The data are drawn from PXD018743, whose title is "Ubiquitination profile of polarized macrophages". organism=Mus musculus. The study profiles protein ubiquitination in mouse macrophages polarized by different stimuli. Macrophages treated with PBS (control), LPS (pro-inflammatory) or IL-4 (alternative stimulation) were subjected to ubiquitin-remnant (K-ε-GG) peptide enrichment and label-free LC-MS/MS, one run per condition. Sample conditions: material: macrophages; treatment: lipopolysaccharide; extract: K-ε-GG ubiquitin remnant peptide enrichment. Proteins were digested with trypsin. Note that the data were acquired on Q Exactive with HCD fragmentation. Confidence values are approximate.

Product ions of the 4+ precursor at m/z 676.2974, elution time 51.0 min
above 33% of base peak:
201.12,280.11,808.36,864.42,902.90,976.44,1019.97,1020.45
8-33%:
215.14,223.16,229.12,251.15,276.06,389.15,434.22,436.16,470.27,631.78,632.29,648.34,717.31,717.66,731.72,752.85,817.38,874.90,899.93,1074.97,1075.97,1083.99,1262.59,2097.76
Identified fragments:
ion	m/z
y4+	434.22
y6+	648.34
y8+	864.42
y11++	631.78
y12++	752.85
y15++	902.90
y16++	976.44
b2+	229.12
b3+	389.15
y13-NH3++	808.36
y18-H2O++	1074.97
a2+	201.12
int(TL)	215.14
int(DC[Carbamidomethyl])	276.06
int(C[Carbamidomethyl]FQ)	436.16
y11++ isotope	632.29
Assignment: LDC[Carbamidomethyl]FQSFGDQK[GG]TC[Carbamidomethyl]HSETLGAMR
Match probability: 99%
Modified residues: carbamidomethylation on C3, a diglycine remnant of ubiquitin on K11 and carbamidomethylation on C13
Molecular formula: C111H172N34O39S3
Monoisotopic mass: 2701.1683 Da
Mass error: -2.9 ppm
Intensity explained: 58%
Cleavages seen: 9 of 21
Protein match: 2'-5'-oligoadenylate synthase 3 (Oas3, Q8VI93)
Species: Mus musculus
Neutral mass: 2701.160 Da
Peptide ends: one end was not made by the enzyme
Residues whose order the peaks leave open: L1-D2, F4-S6, G8-Q10, T12-H14, S15-E16, T17-L18, G19-R22